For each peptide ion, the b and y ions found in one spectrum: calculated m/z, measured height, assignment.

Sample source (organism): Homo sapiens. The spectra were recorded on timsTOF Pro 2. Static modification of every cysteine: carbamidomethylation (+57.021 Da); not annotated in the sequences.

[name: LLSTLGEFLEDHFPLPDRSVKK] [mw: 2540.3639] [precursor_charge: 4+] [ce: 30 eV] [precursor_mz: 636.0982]
#peak_mz,INTENSITY,ion
314.207,800,b3
415.255,644,b4
471.790,531,y8(2+)
520.317,800,y9(2+)
528.339,550,b5
662.380,612,y11(2+)
719.894,469,y12(2+)
751.880,131,b13(2+)
914.491,675,y15(2+)
979.013,544,y16(2+)
1007.523,1000,y17(2+)
1039.626,387,y9
1064.065,381,y18(2+)

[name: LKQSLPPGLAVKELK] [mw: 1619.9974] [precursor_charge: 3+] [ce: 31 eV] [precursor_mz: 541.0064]
#peak_mz,INTENSITY,ion
242.186,387,b2
260.197,379,y2
344.224,528,y6(2+)
370.245,247,b3
389.239,328,y3
457.277,672,b4
477.803,43,y9(2+)
503.308,47,b10(2+)
517.334,392,y4
526.329,1000,y10(2+)
570.361,417,b5
582.871,558,y11(2+)
616.403,353,y5
626.387,583,y12(2+)
667.414,192,b6
681.411,392,b13(2+)
687.440,506,y6
690.417,553,y13(2+)
764.466,174,b7
800.524,375,y7
821.488,451,b8
857.545,519,y8
954.598,234,y9
1051.651,260,y10
1164.735,277,y11

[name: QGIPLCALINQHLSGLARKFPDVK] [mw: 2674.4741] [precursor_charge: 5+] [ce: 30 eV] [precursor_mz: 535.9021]
#peak_mz,INTENSITY,ion
246.181,720,y2
396.224,433,b4
458.261,396,y4
509.308,537,b5
537.327,652,y9(2+)
605.329,561,y5
609.354,1000,y11(2+)
665.896,457,y12(2+)
669.339,165,b6
734.425,860,y13(2+)
740.376,311,b7
798.454,866,y14(2+)
855.476,390,y15(2+)
1073.647,287,y9
1217.700,274,y11
1330.784,451,y12